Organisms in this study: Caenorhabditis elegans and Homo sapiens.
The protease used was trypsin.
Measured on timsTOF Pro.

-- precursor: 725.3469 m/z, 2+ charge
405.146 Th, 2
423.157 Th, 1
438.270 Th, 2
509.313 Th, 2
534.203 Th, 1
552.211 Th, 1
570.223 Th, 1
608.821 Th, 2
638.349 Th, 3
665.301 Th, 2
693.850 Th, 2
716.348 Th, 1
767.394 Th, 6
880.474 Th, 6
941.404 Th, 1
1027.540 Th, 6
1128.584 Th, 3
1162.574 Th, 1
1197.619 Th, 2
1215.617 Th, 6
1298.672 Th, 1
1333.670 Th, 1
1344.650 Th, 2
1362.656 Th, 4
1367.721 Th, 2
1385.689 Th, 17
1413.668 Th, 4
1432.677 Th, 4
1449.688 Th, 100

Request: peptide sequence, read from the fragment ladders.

Precursor m/z = 725.3469, charge = 2+, neutral mass = 1448.679 Da.

y ions in order from the C-terminus, measured from water plus a proton (19.018):
y ion 438.270: +419.252 = a stretch of undetermined residues
y ion 509.313: +71.043 = A
y ion 638.349: +129.036 = E
y ion 767.394: +129.045 = E
y ion 880.474: +113.080 = L/I
y ion 1027.540: +147.066 = F
y ion 1128.584: +101.044 = T
y ion 1215.617: +87.033 = S
y ion 1362.656: +147.039 = M(+15.99)
Whole peptide (MH+) minus the last y ion: 87.03 = S

b series, read from the N-terminus, starting from a proton (1.007):
b ion 423.157: +422.150 = a stretch of undetermined residues
b ion 570.223: +147.066 = F
b ion 941.404: +371.181 = a stretch of undetermined residues

That gives SM(ox)STFLEEA[419.252]; these steps do not settle the rest. L is written for L/I.

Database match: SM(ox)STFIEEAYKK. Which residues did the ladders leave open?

The gap of 419.252 is YKK, calculated 419.253.
Calculated mass 1448.686 Da; observed 1448.679 Da.

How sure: 99%
Fragment assignments: y3 at 438.270, y4 at 509.313, y5 at 638.349, y6 at 767.394, y7 at 880.474, y8 at 1027.540, y9 at 1128.584, y10 at 1215.617, y11 at 1362.656, b4 at 423.157, b5 at 570.223, b8 at 941.404, y10-H2O at 1197.619, y11-H2O at 1344.650, b4-H2O at 405.146, b5-H2O at 552.211, b6-H2O at 665.301, precursor-H2O^2 at 716.348, precursor at 1449.688